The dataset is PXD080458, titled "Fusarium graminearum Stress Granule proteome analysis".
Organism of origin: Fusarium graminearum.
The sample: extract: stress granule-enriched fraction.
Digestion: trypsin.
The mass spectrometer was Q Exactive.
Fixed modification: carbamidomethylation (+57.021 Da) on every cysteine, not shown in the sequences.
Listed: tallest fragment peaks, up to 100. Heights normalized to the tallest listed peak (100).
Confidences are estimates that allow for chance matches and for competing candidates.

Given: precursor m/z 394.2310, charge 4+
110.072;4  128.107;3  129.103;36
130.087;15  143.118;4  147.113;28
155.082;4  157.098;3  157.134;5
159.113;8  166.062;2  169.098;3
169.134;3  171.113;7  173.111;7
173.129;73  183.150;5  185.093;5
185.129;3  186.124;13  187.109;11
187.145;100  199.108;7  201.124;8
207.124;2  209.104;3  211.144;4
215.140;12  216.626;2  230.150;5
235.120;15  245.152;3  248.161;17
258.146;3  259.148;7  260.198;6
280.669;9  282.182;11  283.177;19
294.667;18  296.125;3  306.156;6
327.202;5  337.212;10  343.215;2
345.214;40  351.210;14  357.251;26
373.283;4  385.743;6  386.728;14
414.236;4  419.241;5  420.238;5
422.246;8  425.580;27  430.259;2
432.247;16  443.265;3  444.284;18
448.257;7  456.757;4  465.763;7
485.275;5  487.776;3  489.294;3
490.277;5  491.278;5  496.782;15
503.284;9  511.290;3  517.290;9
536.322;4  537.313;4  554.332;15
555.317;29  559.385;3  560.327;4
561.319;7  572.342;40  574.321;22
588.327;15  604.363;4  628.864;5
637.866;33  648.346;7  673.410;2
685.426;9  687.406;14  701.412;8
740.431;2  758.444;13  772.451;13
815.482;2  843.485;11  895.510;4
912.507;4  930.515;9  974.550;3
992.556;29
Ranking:
* VSLPGKPHALAASPTK	firm
Chemical formula: C71H120N20O20; Calculated mass: 1572.8988 Da; Matched intensity: 43%; Bond coverage: 12 of 15; Protein match: Mitotic checkpoint protein BUB3 (FUG_LOCUS356206, A0A2H3FGJ2); Position in protein: 140-155; Protein's organism: Gibberella zeae; Residues the ladder does not order: V1-S2, P4-K6
Fragment assignments: 110.072 is Imm-H, 129.103 is y1-H2O, 130.087 is y1-NH3, 147.113 is y1, 159.113 is a2, 169.098 is b2-H2O, 173.111 is y3 2+, 187.109 is b2, 216.626 is y4 2+, 230.150 is y2-H2O, 248.161 is y2, 282.182 is b3-H2O, 283.177 is internal PGK, 306.156 is internal PHA, 327.202 is y3-H2O, 345.214 is y3, 414.236 is y4-H2O, 419.241 is internal PHAL, 420.238 is internal GKPH, 425.580 is y13 3+, 432.247 is y4, 448.257 is y9 2+, 485.275 is y5-H2O, 487.776 is y10-H2O 2+, 490.277 is internal PHALA, 496.782 is y10 2+, 503.284 is y5, 517.290 is internal PGKPH, 536.322 is b11 2+, 561.319 is internal PHALAA, 574.321 is y6, 588.327 is internal PGKPHA, 628.864 is y13-H2O 2+, 637.866 is y13 2+, 687.406 is y7, 740.431 is y8-H2O, 758.444 is y8, 895.510 is y9, 974.550 is y10-H2O, 992.556 is y10
Likely interfering peptide: TLQSPLK, charge 2, m/z 393.74; its peaks: 215.140 is b2, 260.198 is y2, 357.251 is y3, 444.284 is y4, 572.342 is y5, 685.426 is y6